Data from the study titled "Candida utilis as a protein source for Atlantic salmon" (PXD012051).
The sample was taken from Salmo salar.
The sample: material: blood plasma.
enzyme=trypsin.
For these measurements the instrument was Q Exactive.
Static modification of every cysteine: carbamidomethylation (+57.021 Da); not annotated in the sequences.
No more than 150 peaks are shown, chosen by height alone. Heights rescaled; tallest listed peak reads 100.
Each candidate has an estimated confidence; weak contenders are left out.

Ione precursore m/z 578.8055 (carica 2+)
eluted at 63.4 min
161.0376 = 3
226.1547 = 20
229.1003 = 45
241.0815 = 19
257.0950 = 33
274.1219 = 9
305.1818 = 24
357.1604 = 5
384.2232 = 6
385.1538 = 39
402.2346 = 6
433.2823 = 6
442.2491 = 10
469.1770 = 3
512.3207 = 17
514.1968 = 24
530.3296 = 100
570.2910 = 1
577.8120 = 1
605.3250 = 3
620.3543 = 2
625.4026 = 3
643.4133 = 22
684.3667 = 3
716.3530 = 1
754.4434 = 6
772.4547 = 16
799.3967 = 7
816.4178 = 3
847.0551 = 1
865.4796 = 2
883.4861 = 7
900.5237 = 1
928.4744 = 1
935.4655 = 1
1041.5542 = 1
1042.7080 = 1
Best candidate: CLQ[-17.0265]EIPKGTK (confidence 75%)
Fragment assignments: 226.1547 (internal PK), 241.0815 (internal Q[-17.0265]E), 274.1219 (b2), 305.1818 (y3), 357.1604 (a3), 384.2232 (internal PKGT), 385.1538 (b3), 442.2491 (y8++), 512.3207 (y5-H2O), 514.1968 (b4), 530.3296 (y5), 570.2910 (precursor-NH3++), 625.4026 (y6-H2O), 643.4133 (y6), 754.4434 (y7-H2O), 772.4547 (y7), 865.4796 (y8-H2O), 883.4861 (y8)